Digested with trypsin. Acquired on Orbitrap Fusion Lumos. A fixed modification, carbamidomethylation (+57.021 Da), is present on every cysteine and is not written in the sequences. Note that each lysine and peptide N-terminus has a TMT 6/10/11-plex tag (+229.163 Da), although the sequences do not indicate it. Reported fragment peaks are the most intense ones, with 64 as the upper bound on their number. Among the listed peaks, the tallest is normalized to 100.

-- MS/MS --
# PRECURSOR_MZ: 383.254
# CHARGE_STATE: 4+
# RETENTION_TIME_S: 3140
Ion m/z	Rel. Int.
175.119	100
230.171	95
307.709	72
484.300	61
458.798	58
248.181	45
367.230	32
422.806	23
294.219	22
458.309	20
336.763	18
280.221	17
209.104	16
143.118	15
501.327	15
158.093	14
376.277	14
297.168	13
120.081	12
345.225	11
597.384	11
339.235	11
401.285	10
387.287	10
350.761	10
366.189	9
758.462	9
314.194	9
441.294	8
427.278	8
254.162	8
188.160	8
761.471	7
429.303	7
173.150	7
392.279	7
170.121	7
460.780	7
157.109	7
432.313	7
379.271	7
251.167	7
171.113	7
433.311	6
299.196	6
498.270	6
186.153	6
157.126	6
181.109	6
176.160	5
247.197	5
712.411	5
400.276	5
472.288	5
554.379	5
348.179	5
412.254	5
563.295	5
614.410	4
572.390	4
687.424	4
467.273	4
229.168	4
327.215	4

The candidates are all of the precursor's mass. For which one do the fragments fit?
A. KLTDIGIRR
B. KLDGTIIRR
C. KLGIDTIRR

A = KLTDIGIRR. A count of matched b and y ions gives 10 for A, 4 for B and 5 for C.

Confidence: very strong, 99%
What each peak is:
175.119: y(1)+
501.327: y(4)+
251.167: y(4)++
614.410: y(5)+
307.709: y(5)++
472.288: y(8)++
294.219: b(1)++
350.761: b(2)++
401.285: b(3)++
458.798: b(4)++
157.109: y(1)-H2O+
158.093: y(1)-NH3+
314.194: y(2)-NH3+
427.278: y(3)-NH3+
484.300: y(4)-NH3+
597.384: y(5)-NH3+
299.196: y(5)-NH3++
712.411: y(6)-NH3+
392.279: b(3)-H2O++
143.118: int. IG-CO
171.113: int. IG
327.215: int. GIR
230.171: intact tag